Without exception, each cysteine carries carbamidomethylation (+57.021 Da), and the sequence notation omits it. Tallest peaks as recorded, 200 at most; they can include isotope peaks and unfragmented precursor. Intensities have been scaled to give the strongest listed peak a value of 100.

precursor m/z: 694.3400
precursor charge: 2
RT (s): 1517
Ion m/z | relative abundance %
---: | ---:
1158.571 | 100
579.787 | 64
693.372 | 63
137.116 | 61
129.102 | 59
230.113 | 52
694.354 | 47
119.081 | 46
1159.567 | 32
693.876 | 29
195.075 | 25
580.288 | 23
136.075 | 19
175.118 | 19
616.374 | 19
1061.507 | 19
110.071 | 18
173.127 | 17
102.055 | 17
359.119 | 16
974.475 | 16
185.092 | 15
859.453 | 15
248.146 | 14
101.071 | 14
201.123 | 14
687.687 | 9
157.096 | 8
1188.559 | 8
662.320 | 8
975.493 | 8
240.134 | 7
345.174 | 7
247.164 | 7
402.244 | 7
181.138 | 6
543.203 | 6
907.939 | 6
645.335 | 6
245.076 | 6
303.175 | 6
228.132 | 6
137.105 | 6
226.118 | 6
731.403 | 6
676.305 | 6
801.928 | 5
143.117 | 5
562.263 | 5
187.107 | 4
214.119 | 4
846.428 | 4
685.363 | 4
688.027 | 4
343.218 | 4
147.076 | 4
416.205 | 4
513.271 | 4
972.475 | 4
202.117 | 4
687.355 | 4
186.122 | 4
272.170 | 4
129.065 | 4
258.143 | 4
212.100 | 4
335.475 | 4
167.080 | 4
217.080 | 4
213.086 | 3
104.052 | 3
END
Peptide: TQPSDQDTLVQR
Reliability: almost certain
Next best: none in contention
Mods: none; Formula: C56H94N18O23; Calculated mass: 1386.6739 Da; Measured neutral mass: 1386.665 Da
Annotation:
immonium Q 101.071
y1+ 175.118
a2+ 202.117
b2-H2O+ 212.100
b2-NH3+ 213.086
b2+ 230.113
y2+ 303.175
DQD internal 359.119
y3+ 402.244
PSDQD internal 543.203
y10++ 579.787
y10++ isotope 580.288
y5+ 616.374
y6+ 731.403
y7+ 859.453
y8+ 974.475
y9+ 1061.507
y10+ 1158.571
y10+ isotope 1159.567

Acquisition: Source species: Homo sapiens. Sample details: material: cell lysate; method: SILAC, Q Exactive; silac pair: MCF-10A vs MCF-7. Method used for fragmentation: HCD.